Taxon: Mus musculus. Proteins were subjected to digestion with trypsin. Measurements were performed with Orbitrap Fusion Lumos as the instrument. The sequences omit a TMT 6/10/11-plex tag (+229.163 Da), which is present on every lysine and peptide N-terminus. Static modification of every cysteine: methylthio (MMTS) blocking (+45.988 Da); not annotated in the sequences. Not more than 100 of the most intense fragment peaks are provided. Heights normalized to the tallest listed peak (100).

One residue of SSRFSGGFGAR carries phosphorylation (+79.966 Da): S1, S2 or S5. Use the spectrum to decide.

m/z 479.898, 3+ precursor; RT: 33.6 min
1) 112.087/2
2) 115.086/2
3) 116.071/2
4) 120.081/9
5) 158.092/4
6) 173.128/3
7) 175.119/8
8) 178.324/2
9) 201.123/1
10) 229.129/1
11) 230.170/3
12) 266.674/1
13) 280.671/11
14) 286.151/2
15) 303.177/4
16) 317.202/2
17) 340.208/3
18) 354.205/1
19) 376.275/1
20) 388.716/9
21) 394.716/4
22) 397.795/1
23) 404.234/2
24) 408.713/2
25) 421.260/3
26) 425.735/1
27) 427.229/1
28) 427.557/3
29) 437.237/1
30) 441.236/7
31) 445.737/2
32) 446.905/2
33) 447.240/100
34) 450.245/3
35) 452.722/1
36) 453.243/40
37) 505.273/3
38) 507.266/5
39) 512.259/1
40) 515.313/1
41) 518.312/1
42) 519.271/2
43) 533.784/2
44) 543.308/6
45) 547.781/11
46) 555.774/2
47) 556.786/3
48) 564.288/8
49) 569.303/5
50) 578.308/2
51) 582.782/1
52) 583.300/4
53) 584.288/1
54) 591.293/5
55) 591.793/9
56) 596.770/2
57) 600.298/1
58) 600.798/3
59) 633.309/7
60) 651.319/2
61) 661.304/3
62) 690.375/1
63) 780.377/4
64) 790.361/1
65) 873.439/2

The modified residue is S5: SSRFS[+79.9663]GGFGAR. b(3)^2+ at 280.671, b(4)^2+ at 354.205 and b(2) at 404.234: consistent with S5, not with S2. The ions b(3)^2+ at 280.671, b(1) at 317.202 and b(2) at 404.234 fit S5 and not S1.

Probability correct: 99%
Ion assignments:
175.119,y(1) +R
303.177,y(3) +GA
450.245,y(4) +F
507.266,y(5) +G
564.288,y(6) +G
317.202,b(1) +S
404.234,b(2) +S
280.671,b(3)^2+ +R
354.205,b(4)^2+ +F
596.770,b(9)^2+
158.092,y(1)-NH3
229.129,y(2)-NH3
286.151,y(3)-NH3
633.309,y(7)-H3PO4
780.377,y(8)-H3PO4
512.259,y(10)-H3PO4^2+
543.308,b(3)-NH3
690.375,b(4)-NH3
388.716,b(5)-H3PO4^2+
445.737,b(7)-H3PO4^2+
519.271,b(8)-H3PO4^2+
547.781,b(9)-H3PO4^2+
583.300,b(10)-H3PO4^2+
447.240,precursor-H3PO4^3+
112.087,immonium R-NH3
120.081,immonium F
230.170,tag ion